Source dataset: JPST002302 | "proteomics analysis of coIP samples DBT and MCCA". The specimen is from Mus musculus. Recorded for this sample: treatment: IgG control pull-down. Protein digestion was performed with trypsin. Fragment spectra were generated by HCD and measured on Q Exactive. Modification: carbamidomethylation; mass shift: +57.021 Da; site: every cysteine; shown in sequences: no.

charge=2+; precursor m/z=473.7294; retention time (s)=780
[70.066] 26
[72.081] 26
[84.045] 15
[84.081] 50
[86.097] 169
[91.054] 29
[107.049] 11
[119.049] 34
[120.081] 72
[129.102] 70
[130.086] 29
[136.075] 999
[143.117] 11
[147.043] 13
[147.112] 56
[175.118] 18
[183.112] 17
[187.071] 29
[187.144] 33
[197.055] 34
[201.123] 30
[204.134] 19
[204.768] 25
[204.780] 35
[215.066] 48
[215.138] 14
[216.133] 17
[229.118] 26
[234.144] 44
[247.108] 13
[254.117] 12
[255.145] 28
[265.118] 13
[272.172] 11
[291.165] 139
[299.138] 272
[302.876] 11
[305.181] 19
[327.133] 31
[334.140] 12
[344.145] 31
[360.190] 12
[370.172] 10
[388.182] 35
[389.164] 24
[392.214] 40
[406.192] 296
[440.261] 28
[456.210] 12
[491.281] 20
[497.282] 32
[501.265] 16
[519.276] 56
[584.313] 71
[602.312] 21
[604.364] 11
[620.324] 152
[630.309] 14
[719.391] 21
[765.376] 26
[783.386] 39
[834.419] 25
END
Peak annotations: imm(Y) (136.075) | y4 (406.192) | a2 (299.138) | imm(L/I) (86.097) | y6 (620.324) | y3 (291.165) | y1-18 (129.102) | y5 (519.276) | y1 (147.112) | imm(K-17) (84.081) | y2 (234.144) | y7 (783.386) | y4-18 (388.182) | int TL-28 (187.144) | b2 (327.133) | int LN[Deamidated]-28 (201.123) | y1-17 (130.086) | int LN[Deamidated] (229.118) | y7-18 (765.376) | y4-17 (389.164) | y6-18 (602.312) | y2-18 (216.133) | y5-18 (501.265) | int TL (215.138) | int YT (265.118) | int YT-18 (247.108)
Hits: {"YYTLN[Deamidated]GSK": 0.99}
PTMs: deamidation on N5; Mass error: -0.1 ppm; Backbone bonds with an ion: 7 of 7; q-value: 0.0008; Precursor neutral mass: 945.444 Da